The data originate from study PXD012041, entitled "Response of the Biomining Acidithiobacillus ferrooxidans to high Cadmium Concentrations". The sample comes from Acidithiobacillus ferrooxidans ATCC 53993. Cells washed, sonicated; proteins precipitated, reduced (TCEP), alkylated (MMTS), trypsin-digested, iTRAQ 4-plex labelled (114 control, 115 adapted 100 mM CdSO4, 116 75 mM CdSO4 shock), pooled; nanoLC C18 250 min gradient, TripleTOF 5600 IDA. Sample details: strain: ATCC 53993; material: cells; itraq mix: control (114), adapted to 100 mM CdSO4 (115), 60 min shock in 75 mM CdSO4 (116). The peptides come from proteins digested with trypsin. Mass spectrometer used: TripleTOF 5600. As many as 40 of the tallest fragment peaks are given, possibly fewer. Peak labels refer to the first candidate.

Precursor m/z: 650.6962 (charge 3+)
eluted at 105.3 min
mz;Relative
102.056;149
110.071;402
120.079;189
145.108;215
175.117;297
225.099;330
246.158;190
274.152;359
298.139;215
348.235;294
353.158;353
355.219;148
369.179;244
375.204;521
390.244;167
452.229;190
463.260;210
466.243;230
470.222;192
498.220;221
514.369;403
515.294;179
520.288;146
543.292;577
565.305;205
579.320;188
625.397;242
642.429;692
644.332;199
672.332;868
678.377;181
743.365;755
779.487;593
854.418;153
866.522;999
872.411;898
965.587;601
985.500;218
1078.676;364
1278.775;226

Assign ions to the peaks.
y1 = 175.117; y4 = 514.369; y5 = 642.429; y6 = 779.487; y6²⁺ = 390.244; y7 = 866.522; y8 = 965.587; y9 = 1078.676; y11 = 1278.775; b1 = 274.152; b2 = 375.204; b4 = 543.292; b5 = 672.332; b6 = 743.365; b7 = 872.411; b8 = 985.500; y5-NH3 = 625.397; b7-H2O = 854.418; a1 = 246.158; a4 = 515.294; SH internal = 225.099; PAE internal = 298.139; SHQ internal = 353.158; PAEA internal = 369.179; SHQL internal = 466.243; PAEAE internal = 498.220; imm. E = 102.056; imm. H = 110.071; cleaved tag = 145.108

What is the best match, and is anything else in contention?
[+144.1021]-ETPAEAELVSHQLLLR
Probability correct: 99%

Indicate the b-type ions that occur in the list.
b1, b2, b4, b5, b6, b7 and b8.

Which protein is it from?
Proline--tRNA ligase (proS, B5EKH7), residues 13 to 28.

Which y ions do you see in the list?
y1, y4, y5, y6, y7, y8, y9 and y11.